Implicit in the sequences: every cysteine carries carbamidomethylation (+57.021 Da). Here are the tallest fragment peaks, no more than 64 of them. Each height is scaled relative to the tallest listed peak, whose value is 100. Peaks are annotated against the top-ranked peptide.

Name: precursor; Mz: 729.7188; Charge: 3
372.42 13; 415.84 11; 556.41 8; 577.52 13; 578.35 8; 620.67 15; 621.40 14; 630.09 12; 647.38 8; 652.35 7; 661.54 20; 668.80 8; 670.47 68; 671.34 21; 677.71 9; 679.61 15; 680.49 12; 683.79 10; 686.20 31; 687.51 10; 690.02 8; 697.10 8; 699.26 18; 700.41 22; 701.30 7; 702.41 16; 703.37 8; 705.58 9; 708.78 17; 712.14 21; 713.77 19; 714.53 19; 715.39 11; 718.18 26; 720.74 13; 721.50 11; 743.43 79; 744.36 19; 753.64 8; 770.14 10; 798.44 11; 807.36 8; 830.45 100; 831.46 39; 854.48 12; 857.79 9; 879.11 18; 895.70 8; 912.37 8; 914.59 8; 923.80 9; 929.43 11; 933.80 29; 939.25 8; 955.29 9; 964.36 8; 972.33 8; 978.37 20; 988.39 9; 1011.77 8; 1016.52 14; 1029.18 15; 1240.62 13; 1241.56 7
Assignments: y7 (743.43), y7^2 (372.42), y8 (830.45), y8^2 (415.84), y9 (929.43), y10 (1016.52), y16^2 (807.36), y18^2 (923.80), b6 (702.41), b12^2 (630.09), b13^2 (679.61), b19^2 (978.37), y9-17 (912.37), y18-18^2 (914.59), b11-18^2 (577.52), b12-18 (1240.62), b13-18^2 (670.47), b6 isotope (703.37), y7 isotope (744.36), y8 isotope (831.46), b12-18 isotope (1241.56)
Ranking:
- EIVMTQSPATLSVSPGERATL 99%
Modified residues: none
Elemental formula: C93H159N25O33S
Mass error: +4.2 ppm
Precursor neutral mass: 2186.135 Da
Residues whose order the peaks leave open: E1-V3, M4-T5, S7-L11, P15-A19, T20-L21

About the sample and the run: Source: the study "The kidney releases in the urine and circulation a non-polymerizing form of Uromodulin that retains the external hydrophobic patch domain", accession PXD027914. Taxonomy: Homo sapiens. Sample details: method: Orbitrap Fusion Lumos, chymotrypsin digest, CID. Protein cleavage by chymotrypsin. The experiment used CID for fragmentation. The fragment scans are low resolution (about ±0.5 m/z).